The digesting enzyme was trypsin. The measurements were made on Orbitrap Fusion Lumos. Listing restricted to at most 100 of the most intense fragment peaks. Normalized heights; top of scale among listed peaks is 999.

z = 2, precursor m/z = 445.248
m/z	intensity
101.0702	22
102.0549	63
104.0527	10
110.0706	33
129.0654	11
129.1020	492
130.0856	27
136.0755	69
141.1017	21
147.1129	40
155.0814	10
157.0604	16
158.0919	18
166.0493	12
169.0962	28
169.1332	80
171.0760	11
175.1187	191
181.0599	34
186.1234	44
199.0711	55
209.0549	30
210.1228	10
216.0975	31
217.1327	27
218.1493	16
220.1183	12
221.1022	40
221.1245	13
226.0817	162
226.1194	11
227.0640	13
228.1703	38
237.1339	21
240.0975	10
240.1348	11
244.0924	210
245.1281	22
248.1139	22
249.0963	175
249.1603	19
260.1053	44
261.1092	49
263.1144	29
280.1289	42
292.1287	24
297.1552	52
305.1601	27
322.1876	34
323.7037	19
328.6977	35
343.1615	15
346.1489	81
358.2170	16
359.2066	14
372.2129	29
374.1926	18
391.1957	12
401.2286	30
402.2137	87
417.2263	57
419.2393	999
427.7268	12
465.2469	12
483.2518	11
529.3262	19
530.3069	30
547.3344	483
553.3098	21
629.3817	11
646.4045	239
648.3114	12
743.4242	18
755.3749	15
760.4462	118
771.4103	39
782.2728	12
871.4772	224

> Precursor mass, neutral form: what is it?
Computed: 888.481 Da. Method: (m/z − 1.00728) × 2.

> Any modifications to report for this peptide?
None to report.

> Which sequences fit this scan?
ENVKPFR 99%

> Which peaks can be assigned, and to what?
y1 175.1187
y2 322.1876
y3 419.2393
y4 547.3344
y5 646.4045
y5++ 323.7037
y6 760.4462
b2 244.0924
b3 343.1615
y1-NH3 158.0919
y2-NH3 305.1601
y3-H2O 401.2286
y3-NH3 402.2137
y4-H2O 529.3262
y4-NH3 530.3069
y5-NH3 629.3817
y6-NH3 743.4242
y6-NH3++ 372.2129
b2-H2O 226.0817
b2-NH3 227.0640
a1 102.0549
a2 216.0975
internal PF-CO 217.1327
internal VK 228.1703
internal PF 245.1281

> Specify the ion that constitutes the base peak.
Identity of m/z 419.2393: y3 - the last 3 residues (PFR), charge 1+.

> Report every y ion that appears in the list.
y1, y2, y3, y4, y5 and y6.

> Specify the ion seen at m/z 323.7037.
At m/z 323.7037: y5++, corresponding to the last 5 residues (VKPFR), charge 2+.

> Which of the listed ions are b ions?
b2 and b3.